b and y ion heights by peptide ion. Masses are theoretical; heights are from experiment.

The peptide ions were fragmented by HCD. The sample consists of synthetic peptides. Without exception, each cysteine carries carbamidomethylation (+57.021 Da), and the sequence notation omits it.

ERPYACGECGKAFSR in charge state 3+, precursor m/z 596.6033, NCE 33
> 175.119 20.0 y1;
> 262.151 8.0 y2;
> 286.151 36.0 b2;
> 304.679 8.0 y5²⁺;
> 309.156 4.0 b5²⁺;
> 333.190 12.0 y6²⁺;
> 409.219 32.0 y3;
> 413.205 52.0 y7²⁺;
> 480.257 100.0 y4;
> 482.203 8.0 b8²⁺;
> 506.237 16.0 y9²⁺;
> 546.267 16.0 b4;
> 586.253 12.0 y10²⁺;
> 608.352 20.0 y5;
> 617.304 48.0 b5;
> 621.771 16.0 y11²⁺;
> 665.373 68.0 y6;
> 690.295 16.0 b12²⁺;
> 703.303 4.0 y12²⁺;
> 751.829 40.0 y13²⁺;
> 777.335 20.0 b6;
> 825.404 52.0 y7;
> 834.356 36.0 b7;
> 954.446 12.0 y8;
> 963.399 60.0 b8;
> 1011.468 20.0 y9;
> 1123.430 8.0 b9;
> 1171.498 4.0 y10;
> 1180.451 12.0 b10

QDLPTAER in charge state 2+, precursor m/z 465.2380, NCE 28
> 175.119 6.0 y1;
> 244.093 23.0 b2;
> 287.153 70.0 y5²⁺;
> 304.162 3.0 y2;
> 343.695 4.0 y6²⁺;
> 357.177 15.0 b3;
> 375.199 9.0 y3;
> 476.246 16.0 y4;
> 573.299 100.0 y5;
> 686.383 22.0 y6;
> 801.410 8.0 y7

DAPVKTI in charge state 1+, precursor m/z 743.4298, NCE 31
> 187.071 4.0 b2;
> 233.150 4.0 y2;
> 284.124 100.0 b3;
> 361.245 91.0 y3;
> 383.193 41.0 b4;
> 511.287 13.0 b5;
> 557.366 66.0 y5;
> 612.335 55.0 b6;
> 628.403 22.0 y6

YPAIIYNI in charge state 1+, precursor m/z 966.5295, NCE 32
> 246.145 11.0 y2;
> 261.123 27.0 b2;
> 332.160 100.0 b3;
> 409.208 8.0 y3;
> 445.245 95.0 b4;
> 522.292 3.0 y4;
> 558.329 47.0 b5;
> 721.392 8.0 b6;
> 803.466 3.0 y7;
> 835.435 7.0 b7

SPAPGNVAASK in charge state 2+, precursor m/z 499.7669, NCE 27
> 147.113 3.0 y1;
> 185.092 71.0 b2;
> 234.145 5.0 y2;
> 256.129 79.0 b3;
> 305.182 4.0 y3;
> 353.182 2.0 b4;
> 372.206 70.0 y8²⁺;
> 376.219 5.0 y4;
> 407.725 38.0 y9²⁺;
> 456.251 28.0 y10²⁺;
> 475.287 2.0 y5;
> 589.330 2.0 y6;
> 646.352 9.0 y7;
> 743.405 100.0 y8;
> 814.442 26.0 y9

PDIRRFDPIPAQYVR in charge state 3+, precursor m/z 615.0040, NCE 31
> 175.119 4.0 y1;
> 367.203 2.0 y6²⁺;
> 450.738 100.0 b7²⁺;
> 555.806 2.0 b9²⁺;
> 733.399 6.0 y6;
> 943.536 30.0 y8

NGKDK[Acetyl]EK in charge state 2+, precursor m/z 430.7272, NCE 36
> 147.113 29.0 y1;
> 172.072 7.0 b2;
> 276.155 16.0 y2;
> 345.195 17.0 y5²⁺;
> 373.706 41.0 y6²⁺;
> 446.261 44.0 y3;
> 561.288 100.0 y4;
> 585.299 4.0 b5;
> 689.383 20.0 y5;
> 746.404 51.0 y6